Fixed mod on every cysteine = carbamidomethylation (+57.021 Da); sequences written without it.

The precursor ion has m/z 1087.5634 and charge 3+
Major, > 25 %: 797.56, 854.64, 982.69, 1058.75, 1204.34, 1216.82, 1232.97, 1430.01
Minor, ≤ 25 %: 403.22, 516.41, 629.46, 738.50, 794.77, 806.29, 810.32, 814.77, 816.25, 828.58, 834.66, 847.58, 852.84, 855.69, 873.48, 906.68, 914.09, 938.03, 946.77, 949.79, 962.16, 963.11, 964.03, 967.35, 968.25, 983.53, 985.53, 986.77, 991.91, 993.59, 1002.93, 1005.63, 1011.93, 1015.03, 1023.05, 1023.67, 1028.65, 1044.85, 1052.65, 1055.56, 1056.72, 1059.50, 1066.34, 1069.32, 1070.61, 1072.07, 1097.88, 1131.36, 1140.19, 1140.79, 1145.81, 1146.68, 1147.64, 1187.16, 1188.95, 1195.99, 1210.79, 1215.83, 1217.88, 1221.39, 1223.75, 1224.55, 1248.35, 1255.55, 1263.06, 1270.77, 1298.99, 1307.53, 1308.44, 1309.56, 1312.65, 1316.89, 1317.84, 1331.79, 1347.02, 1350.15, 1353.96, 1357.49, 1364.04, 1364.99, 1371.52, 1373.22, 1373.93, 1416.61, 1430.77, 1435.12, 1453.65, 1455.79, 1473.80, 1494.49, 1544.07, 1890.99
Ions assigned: 403.22 (y(3)), 516.41 (y(4)), 629.46 (y(5)), 797.56 (y(7)), 854.64 (y(8)), 982.69 (y(9)), 1145.81 (y(10)), 1216.82 (y(11)), 1028.65 (b(9)), 1270.77 (b(11)), 914.09 (b(16)++), 949.79 (b(17)++), 1023.05 (b(18)++), 1058.75 (b(19)++), 1140.19 (b(20)++), 1204.34 (b(21)++), 1232.97 (b(22)++), 1316.89 (b(24)++), 1373.22 (b(25)++), 1430.01 (b(26)++), 1494.49 (b(27)++), 1544.07 (b(28)++), 1131.36 (b(20)-H2O++), 855.69 (y(8) M+1), 983.53 (y(9) M+1), 1146.68 (y(10) M+1), 1217.88 (y(11) M+1)
Peptide matches:
1) GFLIDKPEQLEEQLDAAFAYQGPALIEVR (confident, 99%)
Calculated monoisotopic mass: 3259.6765 Da; Bonds covered: 14 of 28; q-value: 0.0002; Protein match: Acetolactate synthase (ilvB, A0A0H3K9N7); Position in protein: 538-566; Species: Staphylococcus aureus; Neutral mass: 3259.668 Da; Order not shown by the fragments: G1-Q9, L10-E11, E12-A16, P23-A24

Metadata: Source organism: Staphylococcus aureus subsp. aureus str. Newman. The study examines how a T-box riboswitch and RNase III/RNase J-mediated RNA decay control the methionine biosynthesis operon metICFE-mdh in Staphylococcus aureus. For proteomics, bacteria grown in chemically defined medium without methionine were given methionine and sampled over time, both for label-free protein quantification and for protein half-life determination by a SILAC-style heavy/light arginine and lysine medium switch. The proteins were cleaved with trypsin. How were the ions fragmented? By CID. MS2 resolution: low (0.5 m/z tolerance).